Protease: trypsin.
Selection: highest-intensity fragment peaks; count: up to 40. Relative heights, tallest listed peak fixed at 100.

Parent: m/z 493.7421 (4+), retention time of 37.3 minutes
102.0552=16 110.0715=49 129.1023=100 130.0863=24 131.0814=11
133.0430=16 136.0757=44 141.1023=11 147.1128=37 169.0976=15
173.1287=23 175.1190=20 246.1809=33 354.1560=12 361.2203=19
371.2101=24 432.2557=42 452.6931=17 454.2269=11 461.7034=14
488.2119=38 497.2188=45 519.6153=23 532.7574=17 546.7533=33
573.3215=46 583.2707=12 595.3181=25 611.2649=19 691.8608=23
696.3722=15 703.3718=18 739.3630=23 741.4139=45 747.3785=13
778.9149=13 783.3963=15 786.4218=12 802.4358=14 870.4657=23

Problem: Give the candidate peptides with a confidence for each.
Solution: M[+15.9949]REHHAGSAVPSTYAVSR
Est. probability: 99%
Other contenders: none found

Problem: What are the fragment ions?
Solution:
* 102.06 = immonium E
* 110.07 = immonium H
* 136.08 = immonium Y
* 175.12 = y1
* 354.16 = b5^2+
* 361.22 = y3
* 432.26 = y4
* 452.69 = b8-H2O^2+
* 461.70 = b8^2+
* 488.21 = b9-H2O^2+
* 497.22 = b9^2+
* 546.75 = b10^2+
* 595.32 = y5
* 696.37 = y6
* 783.40 = y7

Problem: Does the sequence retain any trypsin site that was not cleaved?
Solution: 1, on the C-terminal side of R2.

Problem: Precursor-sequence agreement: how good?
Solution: The m/z should be 493.7418 in theory, so the error is +0.6 ppm.

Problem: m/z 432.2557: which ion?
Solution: The m/z 432.2557 peak is y4, meaning the last 4 residues (AVSR), charge 1+.

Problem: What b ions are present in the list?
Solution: b5, b8, b9 and b10.